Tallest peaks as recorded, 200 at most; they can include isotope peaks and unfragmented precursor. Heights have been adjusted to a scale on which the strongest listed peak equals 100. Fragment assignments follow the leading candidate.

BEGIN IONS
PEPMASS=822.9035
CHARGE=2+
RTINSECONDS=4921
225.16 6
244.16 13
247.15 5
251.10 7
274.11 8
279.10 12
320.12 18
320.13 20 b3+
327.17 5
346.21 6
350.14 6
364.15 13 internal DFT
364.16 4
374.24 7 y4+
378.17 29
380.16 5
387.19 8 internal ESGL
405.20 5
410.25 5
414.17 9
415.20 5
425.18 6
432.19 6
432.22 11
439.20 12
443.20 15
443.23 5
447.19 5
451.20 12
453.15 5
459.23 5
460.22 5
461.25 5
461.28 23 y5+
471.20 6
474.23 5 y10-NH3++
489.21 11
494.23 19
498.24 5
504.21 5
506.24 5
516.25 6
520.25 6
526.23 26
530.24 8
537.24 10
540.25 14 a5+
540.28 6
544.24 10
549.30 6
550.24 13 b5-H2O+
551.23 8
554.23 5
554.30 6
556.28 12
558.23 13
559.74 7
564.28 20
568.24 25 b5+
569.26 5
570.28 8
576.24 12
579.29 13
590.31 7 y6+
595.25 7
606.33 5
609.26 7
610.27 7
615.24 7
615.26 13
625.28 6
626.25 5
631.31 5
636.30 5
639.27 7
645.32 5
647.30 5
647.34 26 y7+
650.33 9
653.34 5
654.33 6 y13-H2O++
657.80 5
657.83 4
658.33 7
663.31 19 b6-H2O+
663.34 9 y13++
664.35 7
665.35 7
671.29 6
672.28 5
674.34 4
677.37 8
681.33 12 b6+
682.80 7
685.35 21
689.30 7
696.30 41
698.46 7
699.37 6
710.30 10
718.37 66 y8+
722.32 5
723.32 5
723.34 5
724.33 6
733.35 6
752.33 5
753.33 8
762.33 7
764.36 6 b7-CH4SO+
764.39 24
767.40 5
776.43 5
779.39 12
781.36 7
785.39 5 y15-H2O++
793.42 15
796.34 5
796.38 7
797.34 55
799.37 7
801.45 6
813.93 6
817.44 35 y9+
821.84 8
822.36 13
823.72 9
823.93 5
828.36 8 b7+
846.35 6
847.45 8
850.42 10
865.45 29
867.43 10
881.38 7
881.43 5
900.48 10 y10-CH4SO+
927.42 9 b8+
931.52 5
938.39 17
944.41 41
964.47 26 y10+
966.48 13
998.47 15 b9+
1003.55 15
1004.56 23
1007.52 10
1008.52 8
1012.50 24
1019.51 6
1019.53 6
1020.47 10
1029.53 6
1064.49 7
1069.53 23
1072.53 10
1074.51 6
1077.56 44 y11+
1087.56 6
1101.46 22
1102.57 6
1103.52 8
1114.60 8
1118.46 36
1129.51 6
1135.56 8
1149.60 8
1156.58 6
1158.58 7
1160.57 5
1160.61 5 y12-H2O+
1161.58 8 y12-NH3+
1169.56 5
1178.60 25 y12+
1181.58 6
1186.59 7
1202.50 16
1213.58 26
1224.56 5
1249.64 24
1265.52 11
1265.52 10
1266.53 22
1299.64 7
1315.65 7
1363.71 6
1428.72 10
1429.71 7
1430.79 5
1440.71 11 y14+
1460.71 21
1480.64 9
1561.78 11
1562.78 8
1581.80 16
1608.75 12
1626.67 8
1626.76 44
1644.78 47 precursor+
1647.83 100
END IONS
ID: GFDFTLM[Oxidation]VAGESGLGK
Probability: 0.99
Other contenders: none found
Molecular formula: C73H113N17O24S | Monoisotopic mass: 1643.7865 Da | Intensity explained: 23% | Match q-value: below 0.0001 | Precursor neutral mass: 1643.792 Da | Stretches of unproven order: G1-F2, G13-K16

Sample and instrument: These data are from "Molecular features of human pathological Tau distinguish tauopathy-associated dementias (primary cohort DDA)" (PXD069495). The biological material was derived from Homo sapiens. Sample conditions: material: cerebral cortex; clinical group: chronic traumatic encephalopathy; extract: sarkosyl-insoluble fraction. Protein digestion was performed with trypsin. Instrument: timsTOF Pro.